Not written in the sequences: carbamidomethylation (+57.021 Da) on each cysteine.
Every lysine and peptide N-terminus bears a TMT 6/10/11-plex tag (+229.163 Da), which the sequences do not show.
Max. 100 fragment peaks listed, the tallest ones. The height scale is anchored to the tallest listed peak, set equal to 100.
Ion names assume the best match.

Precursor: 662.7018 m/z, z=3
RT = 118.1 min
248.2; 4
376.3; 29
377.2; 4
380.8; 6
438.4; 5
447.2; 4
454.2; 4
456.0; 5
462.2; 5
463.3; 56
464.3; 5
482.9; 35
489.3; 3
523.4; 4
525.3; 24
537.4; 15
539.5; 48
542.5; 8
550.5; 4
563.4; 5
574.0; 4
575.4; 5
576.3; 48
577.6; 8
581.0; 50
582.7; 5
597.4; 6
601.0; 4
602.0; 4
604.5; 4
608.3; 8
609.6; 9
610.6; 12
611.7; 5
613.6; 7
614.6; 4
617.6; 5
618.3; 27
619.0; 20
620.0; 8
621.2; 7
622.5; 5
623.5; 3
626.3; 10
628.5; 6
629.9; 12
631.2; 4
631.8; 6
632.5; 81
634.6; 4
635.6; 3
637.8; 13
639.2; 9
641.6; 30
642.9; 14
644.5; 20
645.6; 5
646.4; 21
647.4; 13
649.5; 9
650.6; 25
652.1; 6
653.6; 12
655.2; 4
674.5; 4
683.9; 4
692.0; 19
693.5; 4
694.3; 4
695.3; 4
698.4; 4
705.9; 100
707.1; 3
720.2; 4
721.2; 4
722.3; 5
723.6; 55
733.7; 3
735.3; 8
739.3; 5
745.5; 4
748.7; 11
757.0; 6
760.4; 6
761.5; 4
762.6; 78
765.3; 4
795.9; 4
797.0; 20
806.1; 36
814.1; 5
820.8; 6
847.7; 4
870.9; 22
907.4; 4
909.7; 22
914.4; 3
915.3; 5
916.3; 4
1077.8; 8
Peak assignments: 376.3 y1, 377.2 y1 M+1, 463.3 y2, 464.3 y2 M+1, 482.9 b6^2, 539.5 b7^2, 576.3 y3, 597.4 b3, 632.5 b8^2, 705.9 b9^2, 723.6 y4, 760.4 b4, 762.6 b10^2, 797.0 b11-18^2, 806.1 b11^2, 907.4 b5, 909.7 y5, 1077.8 b7
Candidate: ETHYFGLWFLSK (confidence 99%)
Modifications: only the fixed ones
Calculated monoisotopic mass: 1985.0817 Da
Mass error: +1.0 ppm
Intensity explained: 48%
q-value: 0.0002
Protein: Tyrosine-protein phosphatase non-receptor type 14 (PTPN14, Q15678)
Protein positions: 58-69
Organism: Homo sapiens
Neutral mass: 1985.084 Da
Residues the ladder does not order: E1-H3

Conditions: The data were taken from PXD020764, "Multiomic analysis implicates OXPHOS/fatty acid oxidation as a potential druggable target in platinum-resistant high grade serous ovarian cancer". The sample comes from Homo sapiens. Recorded for this sample: material: cells; health: high grade serous ovarian cancer; extract: acetyl-lysine peptide enrichment (acetylome); multiplexed conditions: cell line pairs (platinum-sensitive and resistant), carboplatin 8 h, 24 h or vehicle, plus bridge channel. Protein cleavage by trypsin. The mass spectrometer used was Orbitrap Fusion, with CID as the fragmentation method. Fragment m/z values are accurate only to about 0.5.